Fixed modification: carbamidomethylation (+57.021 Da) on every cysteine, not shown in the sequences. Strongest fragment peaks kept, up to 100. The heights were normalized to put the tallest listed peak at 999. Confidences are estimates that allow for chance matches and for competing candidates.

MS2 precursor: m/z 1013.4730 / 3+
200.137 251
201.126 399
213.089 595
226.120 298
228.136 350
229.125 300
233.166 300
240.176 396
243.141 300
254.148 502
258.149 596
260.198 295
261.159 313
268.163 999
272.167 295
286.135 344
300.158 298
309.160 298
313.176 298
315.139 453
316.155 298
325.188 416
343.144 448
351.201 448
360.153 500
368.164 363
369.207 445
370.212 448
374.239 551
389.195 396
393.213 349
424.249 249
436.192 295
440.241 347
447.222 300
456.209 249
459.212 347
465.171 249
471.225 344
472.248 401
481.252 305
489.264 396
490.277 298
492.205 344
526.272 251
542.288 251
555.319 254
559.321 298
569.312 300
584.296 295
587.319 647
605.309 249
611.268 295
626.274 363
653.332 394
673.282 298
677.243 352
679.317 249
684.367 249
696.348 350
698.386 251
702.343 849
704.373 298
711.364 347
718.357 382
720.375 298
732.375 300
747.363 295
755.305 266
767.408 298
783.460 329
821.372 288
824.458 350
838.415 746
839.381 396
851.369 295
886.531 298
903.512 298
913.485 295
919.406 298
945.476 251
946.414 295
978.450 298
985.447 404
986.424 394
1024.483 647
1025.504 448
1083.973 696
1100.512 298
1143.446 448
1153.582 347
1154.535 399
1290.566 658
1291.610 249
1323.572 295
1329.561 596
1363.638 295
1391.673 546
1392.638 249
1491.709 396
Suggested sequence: VWPGLTAFPDFSDDVTHEWWYDNLK (90%)
Mods: none
Elemental formula: C145H192N32O41
Theoretical neutral mass: 3037.3923 Da
Backbone bonds with an ion: 7 of 24
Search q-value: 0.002
Residues the ladder does not order: V1-F8, P9-T16, H17-E18, W20-Y21, L24-K25
Annotated peaks: {"y6": 838.415, "y17²⁺": 1083.973, "y9": 1290.566, "y7": 1024.483, "y3": 374.239, "y4-NH3": 472.248, "y4": 489.264, "y2": 260.198, "y6-NH3": 821.372}

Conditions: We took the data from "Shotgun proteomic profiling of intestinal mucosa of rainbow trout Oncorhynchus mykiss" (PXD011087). The sample was obtained from Oncorhynchus mykiss. The sample: material: posterior intestinal mucosa; treatment: Yersinia ruckeri biotype 1 (CSF007-82) bath exposure; time: 3 days post exposure; extract: FASP tryptic digest. The digesting enzyme was trypsin. Run on TripleTOF 5600.